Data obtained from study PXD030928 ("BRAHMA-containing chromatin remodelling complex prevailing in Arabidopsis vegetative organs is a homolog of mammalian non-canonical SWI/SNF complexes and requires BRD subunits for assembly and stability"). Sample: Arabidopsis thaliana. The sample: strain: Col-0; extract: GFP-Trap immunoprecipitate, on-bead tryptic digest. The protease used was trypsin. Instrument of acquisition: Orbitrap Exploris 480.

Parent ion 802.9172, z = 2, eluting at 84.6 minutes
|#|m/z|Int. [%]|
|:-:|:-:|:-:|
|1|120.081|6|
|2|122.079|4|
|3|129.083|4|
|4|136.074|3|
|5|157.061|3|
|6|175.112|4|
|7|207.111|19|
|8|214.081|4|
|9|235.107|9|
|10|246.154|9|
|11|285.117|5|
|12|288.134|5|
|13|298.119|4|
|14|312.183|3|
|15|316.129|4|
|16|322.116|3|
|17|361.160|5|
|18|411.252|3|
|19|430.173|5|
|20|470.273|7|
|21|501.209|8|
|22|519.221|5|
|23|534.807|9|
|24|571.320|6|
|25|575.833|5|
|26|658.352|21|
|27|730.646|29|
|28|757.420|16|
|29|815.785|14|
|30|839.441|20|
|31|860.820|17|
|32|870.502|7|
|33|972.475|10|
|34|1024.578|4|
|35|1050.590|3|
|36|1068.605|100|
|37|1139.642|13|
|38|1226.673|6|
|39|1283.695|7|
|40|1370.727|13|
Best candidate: SFSGSAPTLVSTPTPR - secure
Calculated mass: 1603.8206 Da; Precursor error: -0.5 ppm; Matched intensity: 59%; Neutral mass: 1603.820 Da; Residues the ladder does not order: S1-F2, P7-T8, P13-R16
Peak labels: 470.27 y4+, 571.32 y5+, 658.35 y6+, 757.42 y7+, 870.50 y8+, 1068.61 y10+, 534.81 y10++, 1139.64 y11+, 1226.67 y12+, 1283.70 y13+, 1370.73 y14+, 235.11 b2+, 1050.59 y10-H2O+, 519.22 b6-H2O+, 207.11 a2+, 120.08 Imm-F